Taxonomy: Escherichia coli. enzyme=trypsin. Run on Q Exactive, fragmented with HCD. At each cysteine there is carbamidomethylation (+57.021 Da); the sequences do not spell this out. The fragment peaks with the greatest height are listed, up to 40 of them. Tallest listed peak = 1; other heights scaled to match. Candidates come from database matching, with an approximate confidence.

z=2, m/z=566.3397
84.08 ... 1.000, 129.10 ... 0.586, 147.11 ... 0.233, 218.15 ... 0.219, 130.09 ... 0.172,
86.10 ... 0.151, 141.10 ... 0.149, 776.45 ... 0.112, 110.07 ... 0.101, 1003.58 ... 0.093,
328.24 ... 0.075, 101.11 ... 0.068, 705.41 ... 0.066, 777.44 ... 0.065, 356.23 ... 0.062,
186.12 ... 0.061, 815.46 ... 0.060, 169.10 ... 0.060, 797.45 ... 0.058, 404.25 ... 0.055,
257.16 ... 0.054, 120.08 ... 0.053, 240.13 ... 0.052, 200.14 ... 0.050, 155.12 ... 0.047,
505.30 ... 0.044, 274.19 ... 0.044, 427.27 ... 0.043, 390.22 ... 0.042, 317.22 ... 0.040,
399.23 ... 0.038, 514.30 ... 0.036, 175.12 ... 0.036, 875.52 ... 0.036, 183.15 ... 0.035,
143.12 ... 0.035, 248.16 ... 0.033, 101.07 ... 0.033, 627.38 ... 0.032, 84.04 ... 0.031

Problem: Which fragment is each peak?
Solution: y1 at 147.11 | y2 at 218.15 | y3 at 317.22 | y4 at 404.25 | y5 at 505.30 | y7 at 705.41 | y8 at 776.45 | y9 at 875.52 | y11 at 1003.58 | b2 at 186.12 | b3 at 257.16 | b4 at 356.23 | b5 at 427.27 | b6 at 514.30 | b7 at 627.38 | b9 at 815.46 | y1-H2O at 129.10 | y1-NH3 at 130.09 | y2-H2O at 200.14 | b2-NH3 at 169.10 | b3-NH3 at 240.13 | b9-H2O at 797.45 | b9-H2O++ at 399.23 | a1 at 101.11 | a4 at 328.24 | imm. K-NH3 at 84.08 | imm. L/I at 86.10

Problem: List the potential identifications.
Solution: KGAVASLTSVAK (confidence 99%)

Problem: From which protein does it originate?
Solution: Formate acetyltransferase 1 (pflB, P09373), residues 643 to 654 (shared; other genes: 1).